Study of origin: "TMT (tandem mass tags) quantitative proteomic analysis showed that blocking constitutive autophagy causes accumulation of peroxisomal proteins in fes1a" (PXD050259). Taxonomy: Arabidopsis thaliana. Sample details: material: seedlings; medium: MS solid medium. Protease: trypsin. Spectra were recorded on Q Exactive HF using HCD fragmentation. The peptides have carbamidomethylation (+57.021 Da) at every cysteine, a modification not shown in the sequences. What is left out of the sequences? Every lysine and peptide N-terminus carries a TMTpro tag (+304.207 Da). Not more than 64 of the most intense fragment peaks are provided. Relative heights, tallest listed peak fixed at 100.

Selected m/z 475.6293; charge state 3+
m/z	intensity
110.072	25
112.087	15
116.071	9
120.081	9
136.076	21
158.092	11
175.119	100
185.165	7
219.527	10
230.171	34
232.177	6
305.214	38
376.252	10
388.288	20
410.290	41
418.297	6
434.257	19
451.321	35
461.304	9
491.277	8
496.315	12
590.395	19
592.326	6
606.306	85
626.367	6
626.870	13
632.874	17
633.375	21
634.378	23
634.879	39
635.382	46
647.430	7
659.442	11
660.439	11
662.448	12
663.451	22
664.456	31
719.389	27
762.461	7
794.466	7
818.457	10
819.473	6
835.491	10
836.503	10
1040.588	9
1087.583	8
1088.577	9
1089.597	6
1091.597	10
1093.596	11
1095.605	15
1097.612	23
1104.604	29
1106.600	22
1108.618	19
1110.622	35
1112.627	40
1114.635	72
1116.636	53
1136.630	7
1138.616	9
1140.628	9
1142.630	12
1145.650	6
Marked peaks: 175.119 (y1 +R), 410.290 (y4(2+) +LVK), 496.315 (y6(2+) +GD), 434.257 (b1 +E), 491.277 (b2 +G), 606.306 (b3 +D), 719.389 (b4 +L), 818.457 (b5 +V), 158.092 (y1-NH3), 590.395 (y2-NH3), 112.087 (imm(R-NH3)), 305.214 (intact tag)
Shortlist:
- EGDLVKR 95%
Formula: C50[13C]14H111N13[15N]4O18; Mass error: +1.2 ppm; Explained intensity: 30%; Backbone bonds with an ion: 6 of 6; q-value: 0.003